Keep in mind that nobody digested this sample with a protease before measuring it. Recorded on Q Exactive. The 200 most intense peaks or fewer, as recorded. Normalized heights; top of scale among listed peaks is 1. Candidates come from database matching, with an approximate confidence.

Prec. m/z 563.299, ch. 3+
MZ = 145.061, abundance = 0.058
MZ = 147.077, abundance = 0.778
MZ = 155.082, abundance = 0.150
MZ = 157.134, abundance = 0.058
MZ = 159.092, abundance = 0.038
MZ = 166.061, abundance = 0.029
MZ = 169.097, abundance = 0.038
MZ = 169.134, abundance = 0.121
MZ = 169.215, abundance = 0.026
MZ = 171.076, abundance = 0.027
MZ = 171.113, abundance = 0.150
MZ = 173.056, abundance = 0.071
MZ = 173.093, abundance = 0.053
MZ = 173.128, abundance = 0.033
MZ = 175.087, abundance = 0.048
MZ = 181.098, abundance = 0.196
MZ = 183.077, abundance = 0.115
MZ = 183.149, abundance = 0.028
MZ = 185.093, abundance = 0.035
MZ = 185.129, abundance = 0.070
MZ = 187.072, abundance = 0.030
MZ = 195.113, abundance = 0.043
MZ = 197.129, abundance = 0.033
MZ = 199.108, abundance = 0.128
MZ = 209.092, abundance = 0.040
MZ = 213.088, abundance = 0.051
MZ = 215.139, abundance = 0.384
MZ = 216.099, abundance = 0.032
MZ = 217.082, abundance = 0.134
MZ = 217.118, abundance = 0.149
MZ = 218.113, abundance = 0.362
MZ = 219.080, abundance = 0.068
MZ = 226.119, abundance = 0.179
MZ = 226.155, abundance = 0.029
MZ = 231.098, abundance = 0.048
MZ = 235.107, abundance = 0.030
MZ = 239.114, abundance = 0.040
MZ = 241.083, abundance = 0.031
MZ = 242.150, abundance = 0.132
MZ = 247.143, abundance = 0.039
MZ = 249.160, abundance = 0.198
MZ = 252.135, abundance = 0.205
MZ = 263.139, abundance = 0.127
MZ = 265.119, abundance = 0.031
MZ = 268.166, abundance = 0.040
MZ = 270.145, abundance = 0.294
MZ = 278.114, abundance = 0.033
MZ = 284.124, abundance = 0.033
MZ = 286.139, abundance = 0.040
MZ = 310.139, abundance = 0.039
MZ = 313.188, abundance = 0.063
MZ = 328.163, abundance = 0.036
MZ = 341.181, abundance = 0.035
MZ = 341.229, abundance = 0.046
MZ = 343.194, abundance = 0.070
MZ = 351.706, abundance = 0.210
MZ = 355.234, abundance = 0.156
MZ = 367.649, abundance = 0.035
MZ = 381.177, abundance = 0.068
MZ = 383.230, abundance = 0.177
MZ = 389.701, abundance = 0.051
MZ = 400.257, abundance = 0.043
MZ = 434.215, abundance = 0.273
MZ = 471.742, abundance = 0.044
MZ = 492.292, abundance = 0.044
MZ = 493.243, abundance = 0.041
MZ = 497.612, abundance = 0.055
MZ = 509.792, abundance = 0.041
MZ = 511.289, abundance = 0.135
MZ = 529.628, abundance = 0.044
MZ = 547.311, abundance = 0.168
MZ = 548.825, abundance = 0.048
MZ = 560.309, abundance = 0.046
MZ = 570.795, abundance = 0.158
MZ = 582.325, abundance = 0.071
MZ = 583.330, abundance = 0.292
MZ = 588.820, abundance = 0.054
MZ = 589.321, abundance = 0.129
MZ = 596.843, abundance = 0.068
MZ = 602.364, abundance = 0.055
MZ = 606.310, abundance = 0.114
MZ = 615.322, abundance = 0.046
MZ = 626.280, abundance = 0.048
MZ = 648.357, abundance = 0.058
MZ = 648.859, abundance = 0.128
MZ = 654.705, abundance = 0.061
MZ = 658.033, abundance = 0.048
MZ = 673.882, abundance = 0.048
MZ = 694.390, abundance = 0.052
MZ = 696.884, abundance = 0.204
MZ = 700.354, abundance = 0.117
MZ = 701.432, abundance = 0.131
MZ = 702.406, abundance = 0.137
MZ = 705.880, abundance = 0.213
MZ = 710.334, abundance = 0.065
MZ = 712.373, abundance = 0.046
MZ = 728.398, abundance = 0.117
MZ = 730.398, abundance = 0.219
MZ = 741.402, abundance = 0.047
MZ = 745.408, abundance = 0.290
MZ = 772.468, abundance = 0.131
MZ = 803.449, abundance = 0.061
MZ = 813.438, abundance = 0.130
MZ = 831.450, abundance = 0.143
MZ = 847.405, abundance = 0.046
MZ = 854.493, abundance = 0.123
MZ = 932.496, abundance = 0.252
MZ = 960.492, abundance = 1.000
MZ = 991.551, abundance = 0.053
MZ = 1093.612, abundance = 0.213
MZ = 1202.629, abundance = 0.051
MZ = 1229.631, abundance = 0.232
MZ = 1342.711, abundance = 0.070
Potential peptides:
  IARQNFTEPTAIQAQ	99%
Modifications: none | Matched intensity: 42% | Bond coverage: 10 of 14 | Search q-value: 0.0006 | Precursor neutral mass: 1686.875 Da
Ions assigned:
  147.08 y1
  218.11 y2
  728.40 y7
  185.13 b2
  341.23 b3
  583.33 b5
  730.40 b6
  831.45 b7
  960.49 b8
  1229.63 b11
  615.32 b11^2
  1342.71 b12
  328.16 y3-18
  813.44 b7-18
  471.74 b8-18^2
  570.80 b10-18^2
  606.31 b11-18^2
  157.13 a2
  702.41 a6
  803.45 a7
  932.50 a8
  252.14 internal PTA-18
  270.15 internal PTA
  313.19 internal AIQ
  383.23 internal PTAI
  511.29 internal PTAIQ
  582.33 internal PTAIQA